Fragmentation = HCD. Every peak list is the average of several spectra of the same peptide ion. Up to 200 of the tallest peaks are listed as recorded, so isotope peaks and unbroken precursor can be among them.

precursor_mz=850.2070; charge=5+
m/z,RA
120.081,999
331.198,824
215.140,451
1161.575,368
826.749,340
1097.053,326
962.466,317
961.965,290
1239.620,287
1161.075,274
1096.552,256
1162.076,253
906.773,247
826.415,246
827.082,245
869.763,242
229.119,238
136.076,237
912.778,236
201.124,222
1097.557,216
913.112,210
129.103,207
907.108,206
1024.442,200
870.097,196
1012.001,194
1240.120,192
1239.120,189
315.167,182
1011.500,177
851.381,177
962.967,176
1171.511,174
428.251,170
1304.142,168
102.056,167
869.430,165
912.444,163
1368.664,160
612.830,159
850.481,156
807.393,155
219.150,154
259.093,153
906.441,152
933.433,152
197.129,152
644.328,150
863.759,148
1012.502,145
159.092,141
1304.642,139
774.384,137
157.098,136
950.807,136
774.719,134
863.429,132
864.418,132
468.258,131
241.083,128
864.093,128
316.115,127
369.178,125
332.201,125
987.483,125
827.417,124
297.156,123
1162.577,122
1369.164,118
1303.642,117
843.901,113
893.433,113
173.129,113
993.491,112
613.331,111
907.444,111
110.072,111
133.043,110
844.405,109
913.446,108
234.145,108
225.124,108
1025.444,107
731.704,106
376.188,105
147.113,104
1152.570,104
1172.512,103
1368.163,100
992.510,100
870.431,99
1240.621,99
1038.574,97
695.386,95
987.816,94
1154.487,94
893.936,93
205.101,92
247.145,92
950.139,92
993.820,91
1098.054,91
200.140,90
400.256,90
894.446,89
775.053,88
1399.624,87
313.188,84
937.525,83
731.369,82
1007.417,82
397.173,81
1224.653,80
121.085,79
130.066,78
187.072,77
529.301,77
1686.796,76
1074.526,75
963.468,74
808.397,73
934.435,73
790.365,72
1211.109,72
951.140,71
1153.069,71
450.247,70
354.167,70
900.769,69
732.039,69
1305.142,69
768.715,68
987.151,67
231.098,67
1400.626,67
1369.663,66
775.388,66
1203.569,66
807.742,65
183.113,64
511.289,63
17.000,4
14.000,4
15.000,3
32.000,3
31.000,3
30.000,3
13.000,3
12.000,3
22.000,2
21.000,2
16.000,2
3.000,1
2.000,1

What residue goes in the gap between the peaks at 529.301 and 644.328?
A difference of 115.027 is observed; it matches aspartate (D), residue mass 115.027.

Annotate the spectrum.
147.113 -> y1 +K; 234.145 -> y2 +S; 331.198 -> y3 +P; 468.258 -> y4 +H; 695.386 -> y6 +NI; 937.525 -> y8 +NK; 1038.574 -> y9 +T; 1224.653 -> y10 +W; 612.830 -> y10^2; 1686.796 -> y14; 843.901 -> y14^2; 893.433 -> y15^2 +V; 961.965 -> y16^2 +H; 1011.500 -> y17^2 +V; 1096.552 -> y19^2 +GL; 731.369 -> y19^3; 1161.075 -> y20^2 +E; 774.384 -> y20^3; 1239.120 -> y22^2 +GV; 826.415 -> y22^3; 1303.642 -> y23^2 +E; 869.430 -> y23^3; 1368.163 -> y24^2 +E; 912.444 -> y24^3; 950.139 -> y25^3 +I; 201.124 -> b2 +VT; 315.167 -> b3 +N; 428.251 -> b4 +L; 529.301 -> b5 +T; 644.328 -> b6 +D; 807.393 -> b7 +Y; 1024.442 -> b9 +GC[Carbamidomethyl]; 1171.511 -> b10 +F; 1399.624 -> b12 +VE; 129.103 -> y1-18; 313.188 -> y3-18; 157.098 -> y3-18^2; 450.247 -> y4-18; 1152.570 -> y20-17^2; 183.113 -> b2-18; 297.156 -> b3-18; 511.289 -> b5-18; 790.365 -> b7-17; 1007.417 -> b9-17; 1154.487 -> b10-17; 173.129 -> a2; 400.256 -> a4; 187.072 -> internal-EG; 197.129 -> internal-LT-18; 215.140 -> internal-LT; 219.150 -> internal-FV-28; 229.119 -> internal-VE; 231.098 -> internal-EE-28; 241.083 -> internal-EE-18; 247.145 -> internal-FV; 259.093 -> internal-EE; 316.115 -> internal-EEG; 376.188 -> internal-FVE; 102.056 -> E immonium; 110.072 -> H immonium; 120.081 -> F immonium; 133.043 -> C(cam) immonium; 136.076 -> Y immonium; 159.092 -> W immonium; 121.085 -> F immonium M+1; 332.201 -> y3 M+1; 613.331 -> y10^2 M+1; 731.704 -> y19^3 M+1; 732.039 -> y19^3 M+2; 774.719 -> y20^3 M+1; 775.053 -> y20^3 M+2; 775.388 -> y20^3 M+3; 808.397 -> b7 M+1; 826.749 -> y22^3 M+1; 827.082 -> y22^3 M+2; 827.417 -> y22^3 M+3; 844.405 -> y14^2 M+1; 869.763 -> y23^3 M+1; 870.097 -> y23^3 M+2; 870.431 -> y23^3 M+3; 893.936 -> y15^2 M+1; 894.446 -> y15^2 M+2; 912.778 -> y24^3 M+1; 913.112 -> y24^3 M+2; 913.446 -> y24^3 M+3; 962.466 -> y16^2 M+1; 962.967 -> y16^2 M+2; 963.468 -> y16^2 M+3; 1012.001 -> y17^2 M+1; 1012.502 -> y17^2 M+2; 1025.444 -> b9 M+1; 1097.053 -> y19^2 M+1; 1097.557 -> y19^2 M+2; 1098.054 -> y19^2 M+3; 1153.069 -> y20-17^2 M+1; 1161.575 -> y20^2 M+1; 1162.076 -> y20^2 M+2; 1162.577 -> y20^2 M+3; 1172.512 -> b10 M+1; 1239.620 -> y22^2 M+1; 1240.120 -> y22^2 M+2; 1240.621 -> y22^2 M+3; 1304.142 -> y23^2 M+1; 1304.642 -> y23^2 M+2; 1305.142 -> y23^2 M+3; 1368.664 -> y24^2 M+1; 1369.164 -> y24^2 M+2; 1369.663 -> y24^2 M+3; 1400.626 -> b12 M+1

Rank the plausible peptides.
  VTNLTDYGC[Carbamidomethyl]FVEIEEGVEGLVHVSEMDWTNKNIHPSK (0.99)